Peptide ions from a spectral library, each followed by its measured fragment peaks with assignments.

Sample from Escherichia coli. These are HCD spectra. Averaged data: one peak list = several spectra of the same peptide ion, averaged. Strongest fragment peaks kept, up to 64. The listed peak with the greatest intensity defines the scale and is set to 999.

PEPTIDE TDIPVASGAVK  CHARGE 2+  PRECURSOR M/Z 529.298
86.097 999 [imm(L/I)], 728.430 438 [y8], 217.082 324 [b2], 364.719 245 [y8²⁺], 129.102 204 [y1-H2O], 171.149 203
630.319 195, 147.113 171 [y1], 314.171 164, 532.310 143 [y6], 169.134 117 [int. PV-CO], 84.081 113 [imm(K-NH3)]
110.072 101, 858.432 95, 136.076 93, 199.144 89, 399.249 88, 74.061 86 [a1]
130.087 86 [y1-NH3], 483.256 81 [int. PVASGA], 159.077 79 [int. AS], 269.161 77, 189.087 74 [a2], 197.129 73 [int. PV]
797.489 63, 84.045 62, 175.119 61, 631.372 61 [y7], 102.055 61, 461.273 57 [y5]
201.123 53, 582.326 49, 268.165 49 [int. PVA], 241.130 49, 171.077 47, 404.220 46
120.081 45, 743.404 45, 654.359 44, 185.165 43, 213.160 43, 235.120 42
911.461 40, 183.149 40 [int. IP-CO], 484.274 39, 398.182 37, 700.447 35, 573.314 35
782.418 34, 214.118 34, 101.072 34, 186.124 33, 629.401 33, 133.061 32
215.139 32, 169.098 31, 708.301 30, 258.152 29, 498.168 29, 211.145 28 [int. IP]
141.102 28, 800.417 28, 330.166 27 [b3], 278.151 27
ID confidence: 0.99

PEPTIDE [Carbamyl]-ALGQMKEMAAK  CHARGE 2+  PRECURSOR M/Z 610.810
120.082 999, 86.098 739 [imm(L/I)], 129.103 459 [y1-H2O], 532.311 444, 147.114 339 [y1], 589.311 302
249.100 301, 267.111 296, 953.504 284, 840.416 262, 497.250 258 [y9²⁺], 553.793 258 [y10²⁺]
993.492 246 [y9], 110.072 203, 130.087 179 [y1-NH3], 209.105 177, 157.135 170, 808.411 168 [y7]
175.120 165, 228.137 165 [b2], 235.109 164, 215.141 162, 263.105 148, 218.152 146 [y2]
318.180 137, 841.430 120, 380.196 115, 217.099 114, 839.412 113, 677.371 111 [y6]
221.106 106, 417.249 104, 769.376 103, 185.130 102, 952.508 99, 115.051 98 [b1]
400.271 98, 715.363 94, 602.302 93 [precursor-NH3²⁺], 203.104 92, 204.136 91, 794.914 88
549.274 86 [y5], 217.136 85, 762.915 84, 459.265 83, 460.225 82 [y8-NH3²⁺], 299.174 79 [int. LGQ]
104.054 79 [imm(M)], 101.072 77 [imm(Q)], 451.272 76, 200.141 76 [a2], 285.160 74 [b3], 420.231 71 [y4]
362.185 71, 355.074 70, 513.269 69, 960.475 68, 201.125 66 [y2-NH3], 502.296 64
197.130 62, 289.189 62 [y3], 233.097 60, 768.375 60
ID confidence: 0.99